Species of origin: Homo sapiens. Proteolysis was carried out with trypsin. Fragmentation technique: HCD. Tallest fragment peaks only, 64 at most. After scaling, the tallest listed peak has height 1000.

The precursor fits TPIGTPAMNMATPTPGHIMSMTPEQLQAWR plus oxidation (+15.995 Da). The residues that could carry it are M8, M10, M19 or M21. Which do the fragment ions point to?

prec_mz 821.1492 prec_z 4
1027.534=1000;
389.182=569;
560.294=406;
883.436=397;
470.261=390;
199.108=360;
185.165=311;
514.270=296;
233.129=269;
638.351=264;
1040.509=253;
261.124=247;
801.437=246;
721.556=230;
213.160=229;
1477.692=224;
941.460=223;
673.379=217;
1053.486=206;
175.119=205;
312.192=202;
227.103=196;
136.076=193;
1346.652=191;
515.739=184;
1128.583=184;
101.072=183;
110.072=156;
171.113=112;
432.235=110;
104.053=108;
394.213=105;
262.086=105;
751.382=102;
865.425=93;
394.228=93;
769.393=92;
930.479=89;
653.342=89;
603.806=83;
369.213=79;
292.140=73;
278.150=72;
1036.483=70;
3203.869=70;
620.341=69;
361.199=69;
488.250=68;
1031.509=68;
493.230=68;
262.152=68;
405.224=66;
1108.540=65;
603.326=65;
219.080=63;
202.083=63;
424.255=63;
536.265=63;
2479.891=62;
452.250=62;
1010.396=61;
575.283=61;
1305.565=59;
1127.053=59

The site that agrees with b8 at 769.393 and b9 at 883.436 is M10 and not M8. It is M10, and not M19, that fits y16^2 at 941.460, y18^2 at 1040.509 and y12 at 1477.692. Ion evidence (y16^2 at 941.460, y18^2 at 1040.509 and y12 at 1477.692) fits M10, not M21. The modification is on M10: TPIGTPAMNM(+15.99)ATPTPGHIMSMTPEQLQAWR.

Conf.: 0.99
Explained peaks: 101.07: Q immonium, 104.05: M immonium, 110.07: H immonium, 171.11: a2, 175.12: y1, 199.11: b2, 219.08: internal-M(+15.99)A, 227.10: internal-PE, 262.09: internal-NM(+15.99), 292.14: internal-PGH, 312.19: b3, 361.20: y2, 369.21: b4, 405.22: internal-PGHI, 432.24: y3, 452.25: b5-H2O, 470.26: b5, 514.27: y8^2, 536.27: internal-PGHIM, 560.29: y4, 603.33: internal-PTPGHI, 620.34: b7-H2O, 638.35: b7, 673.38: y5, 769.39: b8, 801.44: y6, 865.43: b9-H2O, 883.44: b9, 930.48: y7, 941.46: y16^2, 1027.53: y8, 1031.51: y18-H2O^2, 1040.51: y18^2, 1128.58: y9, 1346.65: y11, 1477.69: y12